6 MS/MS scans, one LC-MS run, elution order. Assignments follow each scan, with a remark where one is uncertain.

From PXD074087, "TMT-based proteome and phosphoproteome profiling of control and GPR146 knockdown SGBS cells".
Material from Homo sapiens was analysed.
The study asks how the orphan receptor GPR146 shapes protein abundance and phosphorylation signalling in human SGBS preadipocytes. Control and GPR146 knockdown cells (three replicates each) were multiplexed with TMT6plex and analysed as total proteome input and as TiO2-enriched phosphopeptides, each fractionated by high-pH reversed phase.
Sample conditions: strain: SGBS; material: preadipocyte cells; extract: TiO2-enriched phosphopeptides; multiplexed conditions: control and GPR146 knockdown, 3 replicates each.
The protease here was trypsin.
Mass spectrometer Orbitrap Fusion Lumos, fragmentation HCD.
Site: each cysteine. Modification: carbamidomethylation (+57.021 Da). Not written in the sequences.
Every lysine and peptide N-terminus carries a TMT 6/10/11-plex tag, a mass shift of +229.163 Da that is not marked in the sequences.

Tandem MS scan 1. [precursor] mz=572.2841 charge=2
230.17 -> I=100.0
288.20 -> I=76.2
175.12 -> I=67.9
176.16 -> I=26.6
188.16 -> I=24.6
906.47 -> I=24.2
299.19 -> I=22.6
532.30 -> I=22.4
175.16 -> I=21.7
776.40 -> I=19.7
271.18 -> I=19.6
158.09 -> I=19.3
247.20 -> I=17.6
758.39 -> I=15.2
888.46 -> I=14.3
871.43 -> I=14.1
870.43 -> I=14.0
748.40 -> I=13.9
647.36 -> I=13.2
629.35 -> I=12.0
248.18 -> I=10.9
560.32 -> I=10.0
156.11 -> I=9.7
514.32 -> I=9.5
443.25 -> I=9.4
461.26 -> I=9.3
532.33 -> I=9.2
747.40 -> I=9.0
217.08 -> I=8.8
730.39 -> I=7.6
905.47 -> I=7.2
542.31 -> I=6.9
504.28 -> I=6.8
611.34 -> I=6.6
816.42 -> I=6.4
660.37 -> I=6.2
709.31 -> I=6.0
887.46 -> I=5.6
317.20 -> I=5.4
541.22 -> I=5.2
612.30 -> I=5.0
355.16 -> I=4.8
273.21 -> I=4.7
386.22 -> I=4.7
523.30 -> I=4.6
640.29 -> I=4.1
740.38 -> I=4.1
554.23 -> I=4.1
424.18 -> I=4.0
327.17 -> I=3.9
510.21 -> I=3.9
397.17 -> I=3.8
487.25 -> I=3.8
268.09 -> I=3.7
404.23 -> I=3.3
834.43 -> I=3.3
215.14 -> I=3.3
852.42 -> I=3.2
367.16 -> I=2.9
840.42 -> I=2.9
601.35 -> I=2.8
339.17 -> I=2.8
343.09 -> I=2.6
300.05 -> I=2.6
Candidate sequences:
1. S(ph)SGVSEIR [good, 90%]
2. SS(ph)GVSEIR [speculative, 5%]
The site of the modification is ambiguous.
Calculated monoisotopic mass: 1142.5536 Da
Matched intensity: 48%
Measured neutral mass: 1142.554 Da
Fragment annotation under the best match:
230.17 -> I=100.0 (intact tag)
288.20 -> I=76.2 (y2)
175.12 -> I=67.9 (y1)
176.16 -> I=26.6 (?)
188.16 -> I=24.6 (?)
906.47 -> I=24.2 (?)
299.19 -> I=22.6 (?)
532.30 -> I=22.4 (?)
175.16 -> I=21.7 (?)
776.40 -> I=19.7 (?)
271.18 -> I=19.6 (y2-NH3)
158.09 -> I=19.3 (y1-NH3)
247.20 -> I=17.6 (?)
758.39 -> I=15.2 (b6-H3PO4)
888.46 -> I=14.3 (?)
871.43 -> I=14.1 (?)
870.43 -> I=14.0 (?)
748.40 -> I=13.9 (?)
647.36 -> I=13.2 (?)
629.35 -> I=12.0 (b5-H3PO4)
248.18 -> I=10.9 (?)
560.32 -> I=10.0 (?)
156.11 -> I=9.7 (?)
514.32 -> I=9.5 (?)
443.25 -> I=9.4 (b3-H3PO4)
461.26 -> I=9.3 (?)
532.33 -> I=9.2 (?)
747.40 -> I=9.0 (y7)
217.08 -> I=8.8 (?)
730.39 -> I=7.6 (?)
905.47 -> I=7.2 (?)
542.31 -> I=6.9 (b4-H3PO4)
504.28 -> I=6.8 (y4)
611.34 -> I=6.6 (?)
816.42 -> I=6.4 (?)
660.37 -> I=6.2 (y6)
709.31 -> I=6.0 (b5-H2O)
887.46 -> I=5.6 (?)
317.20 -> I=5.4 (?)
541.22 -> I=5.2 (b3)
612.30 -> I=5.0 (a4)
355.16 -> I=4.8 (?)
273.21 -> I=4.7 (?)
386.22 -> I=4.7 (b2-H3PO4)
523.30 -> I=4.6 (precursor-H3PO4(2+))
640.29 -> I=4.1 (b4)
740.38 -> I=4.1 (?)
554.23 -> I=4.1 (?)
424.18 -> I=4.0 (?)
327.17 -> I=3.9 (?)
510.21 -> I=3.9 (?)
397.17 -> I=3.8 (b1)
487.25 -> I=3.8 (y4-NH3)
268.09 -> I=3.7 (?)
404.23 -> I=3.3 (?)
834.43 -> I=3.3 (?)
215.14 -> I=3.3 (?)
852.42 -> I=3.2 (?)
367.16 -> I=2.9 (?)
840.42 -> I=2.9 (?)
601.35 -> I=2.8 (?)
339.17 -> I=2.8 (?)
343.09 -> I=2.6 (?)
300.05 -> I=2.6 (?)

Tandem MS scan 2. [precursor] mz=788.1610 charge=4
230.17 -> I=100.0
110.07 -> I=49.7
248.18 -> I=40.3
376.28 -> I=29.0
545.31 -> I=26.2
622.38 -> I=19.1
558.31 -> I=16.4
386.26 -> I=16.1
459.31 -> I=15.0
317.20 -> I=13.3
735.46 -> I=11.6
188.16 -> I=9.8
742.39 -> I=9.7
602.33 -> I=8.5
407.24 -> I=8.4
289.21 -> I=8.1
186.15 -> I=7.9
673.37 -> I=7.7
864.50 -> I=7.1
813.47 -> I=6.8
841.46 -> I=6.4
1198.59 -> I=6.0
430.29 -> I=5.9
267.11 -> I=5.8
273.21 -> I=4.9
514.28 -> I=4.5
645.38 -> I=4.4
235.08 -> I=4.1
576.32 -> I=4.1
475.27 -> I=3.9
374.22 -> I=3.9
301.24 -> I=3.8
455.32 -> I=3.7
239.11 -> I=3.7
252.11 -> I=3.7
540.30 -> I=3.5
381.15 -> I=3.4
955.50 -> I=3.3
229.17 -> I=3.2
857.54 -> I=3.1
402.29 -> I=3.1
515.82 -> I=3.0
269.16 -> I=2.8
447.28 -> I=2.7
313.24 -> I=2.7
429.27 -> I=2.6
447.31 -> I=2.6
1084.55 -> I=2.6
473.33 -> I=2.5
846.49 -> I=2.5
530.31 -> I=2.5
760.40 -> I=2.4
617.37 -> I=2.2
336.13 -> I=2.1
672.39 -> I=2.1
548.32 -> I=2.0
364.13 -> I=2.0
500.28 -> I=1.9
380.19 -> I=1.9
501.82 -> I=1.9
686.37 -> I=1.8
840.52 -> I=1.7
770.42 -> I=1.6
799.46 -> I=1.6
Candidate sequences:
1. SGTTPKPVINS(ph)T(ph)PGRT(ph)PLRDK [fair, 70%]
2. anything else [speculative, 30%]
Measured neutral mass: 3148.615 Da
Fragment annotation:
230.17 -> I=100.0 (intact tag)
110.07 -> I=49.7 (?)
248.18 -> I=40.3 (?)
376.28 -> I=29.0 (y1)
545.31 -> I=26.2 (?)
622.38 -> I=19.1 (?)
558.31 -> I=16.4 (b4-H2O)
386.26 -> I=16.1 (?)
459.31 -> I=15.0 (?)
317.20 -> I=13.3 (b1)
735.46 -> I=11.6 (?)
188.16 -> I=9.8 (?)
742.39 -> I=9.7 (?)
602.33 -> I=8.5 (?)
407.24 -> I=8.4 (?)
289.21 -> I=8.1 (a1)
186.15 -> I=7.9 (?)
673.37 -> I=7.7 (b5)
864.50 -> I=7.1 (?)
813.47 -> I=6.8 (?)
841.46 -> I=6.4 (?)
1198.59 -> I=6.0 (?)
430.29 -> I=5.9 (?)
267.11 -> I=5.8 (?)
273.21 -> I=4.9 (?)
514.28 -> I=4.5 (?)
645.38 -> I=4.4 (a5)
235.08 -> I=4.1 (?)
576.32 -> I=4.1 (b4)
475.27 -> I=3.9 (b3)
374.22 -> I=3.9 (b2)
301.24 -> I=3.8 (?)
455.32 -> I=3.7 (?)
239.11 -> I=3.7 (?)
252.11 -> I=3.7 (?)
540.30 -> I=3.5 (?)
381.15 -> I=3.4 (?)
955.50 -> I=3.3 (?)
229.17 -> I=3.2 (?)
857.54 -> I=3.1 (y5)
402.29 -> I=3.1 (?)
515.82 -> I=3.0 (b6(2+))
269.16 -> I=2.8 (?)
447.28 -> I=2.7 (a3)
313.24 -> I=2.7 (?)
429.27 -> I=2.6 (y5(2+))
447.31 -> I=2.6 (?)
1084.55 -> I=2.6 (?)
473.33 -> I=2.5 (?)
846.49 -> I=2.5 (?)
530.31 -> I=2.5 (?)
760.40 -> I=2.4 (?)
617.37 -> I=2.2 (?)
336.13 -> I=2.1 (?)
672.39 -> I=2.1 (?)
548.32 -> I=2.0 (a4)
364.13 -> I=2.0 (?)
500.28 -> I=1.9 (?)
380.19 -> I=1.9 (?)
501.82 -> I=1.9 (?)
686.37 -> I=1.8 (?)
840.52 -> I=1.7 (y5-NH3)
770.42 -> I=1.6 (?)
799.46 -> I=1.6 (?)

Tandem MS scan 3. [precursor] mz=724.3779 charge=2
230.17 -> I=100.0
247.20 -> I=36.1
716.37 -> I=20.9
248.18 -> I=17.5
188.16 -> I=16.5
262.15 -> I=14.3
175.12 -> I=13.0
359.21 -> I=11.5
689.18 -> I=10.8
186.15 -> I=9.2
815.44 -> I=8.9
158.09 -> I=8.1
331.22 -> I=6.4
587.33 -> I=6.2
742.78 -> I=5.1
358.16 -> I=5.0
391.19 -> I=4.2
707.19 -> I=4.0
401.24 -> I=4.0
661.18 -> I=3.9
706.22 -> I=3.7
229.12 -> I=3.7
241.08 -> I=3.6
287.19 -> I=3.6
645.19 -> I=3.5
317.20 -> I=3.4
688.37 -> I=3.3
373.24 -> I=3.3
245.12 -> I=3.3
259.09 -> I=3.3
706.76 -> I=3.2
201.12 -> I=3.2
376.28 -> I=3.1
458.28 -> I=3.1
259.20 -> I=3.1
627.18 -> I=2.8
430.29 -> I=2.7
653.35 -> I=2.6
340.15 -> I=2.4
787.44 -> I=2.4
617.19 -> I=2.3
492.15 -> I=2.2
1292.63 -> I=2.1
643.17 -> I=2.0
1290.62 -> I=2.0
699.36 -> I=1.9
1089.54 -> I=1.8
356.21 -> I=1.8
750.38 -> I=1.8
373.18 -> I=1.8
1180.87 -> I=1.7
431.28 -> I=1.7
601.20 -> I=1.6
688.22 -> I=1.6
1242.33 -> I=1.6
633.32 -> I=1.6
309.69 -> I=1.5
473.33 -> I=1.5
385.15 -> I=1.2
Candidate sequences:
1. EVEEVIEESR [firm, 99%]
Calculated monoisotopic mass: 1446.7405 Da
Matched intensity: 55%
Measured neutral mass: 1446.741 Da
Fragment annotation:
230.17 -> I=100.0 (intact tag)
247.20 -> I=36.1 (?)
716.37 -> I=20.9 (b4)
248.18 -> I=17.5 (?)
188.16 -> I=16.5 (?)
262.15 -> I=14.3 (y2)
175.12 -> I=13.0 (y1)
359.21 -> I=11.5 (b1)
689.18 -> I=10.8 (?)
186.15 -> I=9.2 (?)
815.44 -> I=8.9 (b5)
158.09 -> I=8.1 (y1-NH3)
331.22 -> I=6.4 (a1)
587.33 -> I=6.2 (b3)
742.78 -> I=5.1 (?)
358.16 -> I=5.0 (internal-VEE)
391.19 -> I=4.2 (y3)
707.19 -> I=4.0 (?)
401.24 -> I=4.0 (?)
661.18 -> I=3.9 (?)
706.22 -> I=3.7 (?)
229.12 -> I=3.7 (?)
241.08 -> I=3.6 (?)
287.19 -> I=3.6 (?)
645.19 -> I=3.5 (?)
317.20 -> I=3.4 (?)
688.37 -> I=3.3 (a4)
373.24 -> I=3.3 (?)
245.12 -> I=3.3 (y2-NH3)
259.09 -> I=3.3 (?)
706.76 -> I=3.2 (?)
201.12 -> I=3.2 (?)
376.28 -> I=3.1 (?)
458.28 -> I=3.1 (b2)
259.20 -> I=3.1 (?)
627.18 -> I=2.8 (?)
430.29 -> I=2.7 (a2)
653.35 -> I=2.6 (?)
340.15 -> I=2.4 (internal-VEE-H2O)
787.44 -> I=2.4 (a5)
617.19 -> I=2.3 (?)
492.15 -> I=2.2 (?)
1292.63 -> I=2.1 (?)
643.17 -> I=2.0 (?)
1290.62 -> I=2.0 (?)
699.36 -> I=1.9 (?)
1089.54 -> I=1.8 (y9)
356.21 -> I=1.8 (?)
750.38 -> I=1.8 (?)
373.18 -> I=1.8 (y3-H2O)
1180.87 -> I=1.7 (?)
431.28 -> I=1.7 (?)
601.20 -> I=1.6 (?)
688.22 -> I=1.6 (?)
1242.33 -> I=1.6 (?)
633.32 -> I=1.6 (y5)
309.69 -> I=1.5 (?)
473.33 -> I=1.5 (?)
385.15 -> I=1.2 (?)

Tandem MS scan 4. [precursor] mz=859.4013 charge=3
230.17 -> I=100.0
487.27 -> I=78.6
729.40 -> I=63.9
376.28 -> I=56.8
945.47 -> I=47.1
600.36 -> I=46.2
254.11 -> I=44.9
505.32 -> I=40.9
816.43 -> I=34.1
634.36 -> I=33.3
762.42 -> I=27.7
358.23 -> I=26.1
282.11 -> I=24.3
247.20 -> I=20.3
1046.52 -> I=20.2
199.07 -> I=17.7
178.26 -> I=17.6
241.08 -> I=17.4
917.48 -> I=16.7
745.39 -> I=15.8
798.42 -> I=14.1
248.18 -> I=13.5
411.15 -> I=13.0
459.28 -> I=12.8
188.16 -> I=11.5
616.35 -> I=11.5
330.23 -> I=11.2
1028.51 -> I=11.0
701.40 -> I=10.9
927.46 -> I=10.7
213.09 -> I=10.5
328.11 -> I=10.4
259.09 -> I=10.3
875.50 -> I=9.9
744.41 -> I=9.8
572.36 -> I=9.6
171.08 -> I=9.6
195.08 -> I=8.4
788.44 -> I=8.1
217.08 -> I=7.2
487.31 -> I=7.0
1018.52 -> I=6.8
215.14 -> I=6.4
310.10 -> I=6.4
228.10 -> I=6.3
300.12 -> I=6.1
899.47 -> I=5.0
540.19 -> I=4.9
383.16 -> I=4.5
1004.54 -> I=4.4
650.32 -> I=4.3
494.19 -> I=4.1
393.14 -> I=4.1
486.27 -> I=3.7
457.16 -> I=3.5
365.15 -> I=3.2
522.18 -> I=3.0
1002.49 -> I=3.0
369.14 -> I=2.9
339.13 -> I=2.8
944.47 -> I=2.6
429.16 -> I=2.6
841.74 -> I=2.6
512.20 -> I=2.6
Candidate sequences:
1. QEIESETT(ph)SEEQ(deam)IQEEK [fair, 80%]
2. QEIESETTS(ph)EEQIQEEK selected as M+1 [speculative, 5%]
3. anything else [speculative, 15%]
Measured neutral mass: 2575.182 Da
Fragment annotation under the best match:
230.17 -> I=100.0 (intact tag)
487.27 -> I=78.6 (b2)
729.40 -> I=63.9 (b4)
376.28 -> I=56.8 (y1)
945.47 -> I=47.1 (b6)
600.36 -> I=46.2 (b3)
254.11 -> I=44.9 (?)
505.32 -> I=40.9 (y2)
816.43 -> I=34.1 (b5)
634.36 -> I=33.3 (y3)
762.42 -> I=27.7 (y4)
358.23 -> I=26.1 (b1)
282.11 -> I=24.3 (?)
247.20 -> I=20.3 (?)
1046.52 -> I=20.2 (b7)
199.07 -> I=17.7 (internal-ES-H2O)
178.26 -> I=17.6 (?)
241.08 -> I=17.4 (internal-EE-H2O)
917.48 -> I=16.7 (a6)
745.39 -> I=15.8 (y4-NH3)
798.42 -> I=14.1 (b5-H2O)
248.18 -> I=13.5 (?)
411.15 -> I=13.0 (?)
459.28 -> I=12.8 (a2)
188.16 -> I=11.5 (?)
616.35 -> I=11.5 (y3-H2O)
330.23 -> I=11.2 (a1)
1028.51 -> I=11.0 (b7-H2O)
701.40 -> I=10.9 (a4)
927.46 -> I=10.7 (b6-H2O)
213.09 -> I=10.5 (?)
328.11 -> I=10.4 (?)
259.09 -> I=10.3 (internal-EE)
875.50 -> I=9.9 (y5)
744.41 -> I=9.8 (y4-H2O)
572.36 -> I=9.6 (a3)
171.08 -> I=9.6 (?)
195.08 -> I=8.4 (?)
788.44 -> I=8.1 (a5)
217.08 -> I=7.2 (internal-ES)
487.31 -> I=7.0 (y2-H2O)
1018.52 -> I=6.8 (a7)
215.14 -> I=6.4 (?)
310.10 -> I=6.4 (?)
228.10 -> I=6.3 (?)
300.12 -> I=6.1 (?)
899.47 -> I=5.0 (?)
540.19 -> I=4.9 (?)
383.16 -> I=4.5 (?)
1004.54 -> I=4.4 (y6)
650.32 -> I=4.3 (?)
494.19 -> I=4.1 (?)
393.14 -> I=4.1 (?)
486.27 -> I=3.7 (?)
457.16 -> I=3.5 (?)
365.15 -> I=3.2 (?)
522.18 -> I=3.0 (?)
1002.49 -> I=3.0 (?)
369.14 -> I=2.9 (?)
339.13 -> I=2.8 (?)
944.47 -> I=2.6 (?)
429.16 -> I=2.6 (?)
841.74 -> I=2.6 (?)
512.20 -> I=2.6 (?)

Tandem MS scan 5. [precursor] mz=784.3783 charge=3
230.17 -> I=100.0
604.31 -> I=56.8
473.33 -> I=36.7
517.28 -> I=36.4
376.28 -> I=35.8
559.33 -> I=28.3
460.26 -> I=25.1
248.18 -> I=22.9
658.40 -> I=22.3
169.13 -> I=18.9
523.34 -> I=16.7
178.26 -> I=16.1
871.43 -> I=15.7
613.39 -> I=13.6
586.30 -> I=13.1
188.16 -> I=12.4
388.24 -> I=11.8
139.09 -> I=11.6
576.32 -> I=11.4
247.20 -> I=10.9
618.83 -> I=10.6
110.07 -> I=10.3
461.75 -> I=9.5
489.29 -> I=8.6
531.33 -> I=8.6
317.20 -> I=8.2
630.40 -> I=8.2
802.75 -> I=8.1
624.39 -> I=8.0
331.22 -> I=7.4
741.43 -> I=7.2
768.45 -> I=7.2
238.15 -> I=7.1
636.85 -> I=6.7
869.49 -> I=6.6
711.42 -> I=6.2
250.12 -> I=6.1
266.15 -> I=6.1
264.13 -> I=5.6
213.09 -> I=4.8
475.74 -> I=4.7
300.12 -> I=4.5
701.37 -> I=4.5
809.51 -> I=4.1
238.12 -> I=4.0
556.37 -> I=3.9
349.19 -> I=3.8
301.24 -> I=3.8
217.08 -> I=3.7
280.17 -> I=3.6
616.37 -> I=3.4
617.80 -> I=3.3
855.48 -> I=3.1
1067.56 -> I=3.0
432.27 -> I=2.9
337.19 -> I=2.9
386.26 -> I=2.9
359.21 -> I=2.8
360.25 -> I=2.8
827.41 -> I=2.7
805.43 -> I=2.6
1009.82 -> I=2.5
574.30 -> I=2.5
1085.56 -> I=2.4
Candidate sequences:
1. SAESPTSPVT(ph)SETGSTFK [good, 90%]
Calculated monoisotopic mass: 2350.1347 Da
Matched intensity: 47%
Measured neutral mass: 2350.113 Da
Fragment annotation:
230.17 -> I=100.0 (intact tag)
604.31 -> I=56.8 (b4)
473.33 -> I=36.7 (?)
517.28 -> I=36.4 (b3)
376.28 -> I=35.8 (y1)
559.33 -> I=28.3 (?)
460.26 -> I=25.1 (?)
248.18 -> I=22.9 (?)
658.40 -> I=22.3 (?)
169.13 -> I=18.9 (?)
523.34 -> I=16.7 (y2)
178.26 -> I=16.1 (?)
871.43 -> I=15.7 (b7-H2O)
613.39 -> I=13.6 (?)
586.30 -> I=13.1 (b4-H2O)
188.16 -> I=12.4 (?)
388.24 -> I=11.8 (b2)
139.09 -> I=11.6 (?)
576.32 -> I=11.4 (a4)
247.20 -> I=10.9 (?)
618.83 -> I=10.6 (?)
110.07 -> I=10.3 (?)
461.75 -> I=9.5 (?)
489.29 -> I=8.6 (a3)
531.33 -> I=8.6 (?)
317.20 -> I=8.2 (b1)
630.40 -> I=8.2 (?)
802.75 -> I=8.1 (?)
624.39 -> I=8.0 (y3)
331.22 -> I=7.4 (?)
741.43 -> I=7.2 (?)
768.45 -> I=7.2 (y5)
238.15 -> I=7.1 (?)
636.85 -> I=6.7 (?)
869.49 -> I=6.6 (y6)
711.42 -> I=6.2 (y4)
250.12 -> I=6.1 (?)
266.15 -> I=6.1 (?)
264.13 -> I=5.6 (?)
213.09 -> I=4.8 (?)
475.74 -> I=4.7 (?)
300.12 -> I=4.5 (?)
701.37 -> I=4.5 (b5)
809.51 -> I=4.1 (?)
238.12 -> I=4.0 (?)
556.37 -> I=3.9 (?)
349.19 -> I=3.8 (?)
301.24 -> I=3.8 (?)
217.08 -> I=3.7 (?)
280.17 -> I=3.6 (?)
616.37 -> I=3.4 (?)
617.80 -> I=3.3 (?)
855.48 -> I=3.1 (?)
1067.56 -> I=3.0 (b9-H2O)
432.27 -> I=2.9 (?)
337.19 -> I=2.9 (?)
386.26 -> I=2.9 (?)
359.21 -> I=2.8 (?)
360.25 -> I=2.8 (a2)
827.41 -> I=2.7 (?)
805.43 -> I=2.6 (?)
1009.82 -> I=2.5 (?)
574.30 -> I=2.5 (?)
1085.56 -> I=2.4 (b9)

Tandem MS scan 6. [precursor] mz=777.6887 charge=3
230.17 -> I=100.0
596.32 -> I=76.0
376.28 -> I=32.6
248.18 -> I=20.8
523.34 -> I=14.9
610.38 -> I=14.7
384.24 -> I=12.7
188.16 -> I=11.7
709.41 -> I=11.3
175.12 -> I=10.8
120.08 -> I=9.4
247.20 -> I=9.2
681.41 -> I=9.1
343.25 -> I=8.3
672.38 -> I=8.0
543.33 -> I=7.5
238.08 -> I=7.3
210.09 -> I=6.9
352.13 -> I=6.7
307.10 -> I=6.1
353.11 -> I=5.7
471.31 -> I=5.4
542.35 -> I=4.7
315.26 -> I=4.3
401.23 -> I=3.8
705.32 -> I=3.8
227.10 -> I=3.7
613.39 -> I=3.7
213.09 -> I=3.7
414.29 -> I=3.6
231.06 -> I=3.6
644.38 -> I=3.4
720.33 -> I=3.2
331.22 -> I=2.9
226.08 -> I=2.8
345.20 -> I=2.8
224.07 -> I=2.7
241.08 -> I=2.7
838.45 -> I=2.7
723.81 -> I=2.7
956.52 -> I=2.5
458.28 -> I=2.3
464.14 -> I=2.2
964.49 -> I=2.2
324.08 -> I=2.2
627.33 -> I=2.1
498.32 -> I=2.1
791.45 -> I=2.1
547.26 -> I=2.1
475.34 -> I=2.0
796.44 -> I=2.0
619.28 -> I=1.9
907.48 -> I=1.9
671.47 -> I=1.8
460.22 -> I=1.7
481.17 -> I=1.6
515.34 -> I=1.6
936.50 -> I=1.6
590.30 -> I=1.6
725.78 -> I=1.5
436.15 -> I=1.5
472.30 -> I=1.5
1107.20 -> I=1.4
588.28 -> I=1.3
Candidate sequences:
1. LAEEFPGQS(ph)QDVTGGSQDR selected as M+1 [fair, 70%]
2. PGPNIES(ph)GNEDDDASFK selected as M+1 [speculative, 20%]
The fragments do not clearly separate these candidates.
Measured neutral mass: 2330.044 Da (M+1 peak)
Fragment annotation under the best match:
230.17 -> I=100.0 (intact tag)
596.32 -> I=76.0 (?)
376.28 -> I=32.6 (?)
248.18 -> I=20.8 (?)
523.34 -> I=14.9 (?)
610.38 -> I=14.7 (?)
384.24 -> I=12.7 (?)
188.16 -> I=11.7 (?)
709.41 -> I=11.3 (?)
175.12 -> I=10.8 (y1)
120.08 -> I=9.4 (imm. F)
247.20 -> I=9.2 (?)
681.41 -> I=9.1 (?)
343.25 -> I=8.3 (b1)
672.38 -> I=8.0 (b4)
543.33 -> I=7.5 (b3)
238.08 -> I=7.3 (?)
210.09 -> I=6.9 (?)
352.13 -> I=6.7 (?)
307.10 -> I=6.1 (?)
353.11 -> I=5.7 (?)
471.31 -> I=5.4 (?)
542.35 -> I=4.7 (?)
315.26 -> I=4.3 (a1)
401.23 -> I=3.8 (?)
705.32 -> I=3.8 (?)
227.10 -> I=3.7 (?)
613.39 -> I=3.7 (?)
213.09 -> I=3.7 (?)
414.29 -> I=3.6 (b2)
231.06 -> I=3.6 (?)
644.38 -> I=3.4 (a4)
720.33 -> I=3.2 (y7)
331.22 -> I=2.9 (?)
226.08 -> I=2.8 (?)
345.20 -> I=2.8 (?)
224.07 -> I=2.7 (?)
241.08 -> I=2.7 (?)
838.45 -> I=2.7 (?)
723.81 -> I=2.7 (?)
956.52 -> I=2.5 (?)
458.28 -> I=2.3 (?)
464.14 -> I=2.2 (?)
964.49 -> I=2.2 (?)
324.08 -> I=2.2 (?)
627.33 -> I=2.1 (?)
498.32 -> I=2.1 (?)
791.45 -> I=2.1 (?)
547.26 -> I=2.1 (?)
475.34 -> I=2.0 (?)
796.44 -> I=2.0 (?)
619.28 -> I=1.9 (y6)
907.48 -> I=1.9 (?)
671.47 -> I=1.8 (?)
460.22 -> I=1.7 (?)
481.17 -> I=1.6 (?)
515.34 -> I=1.6 (a3)
936.50 -> I=1.6 (?)
590.30 -> I=1.6 (?)
725.78 -> I=1.5 (?)
436.15 -> I=1.5 (?)
472.30 -> I=1.5 (?)
1107.20 -> I=1.4 (?)
588.28 -> I=1.3 (?)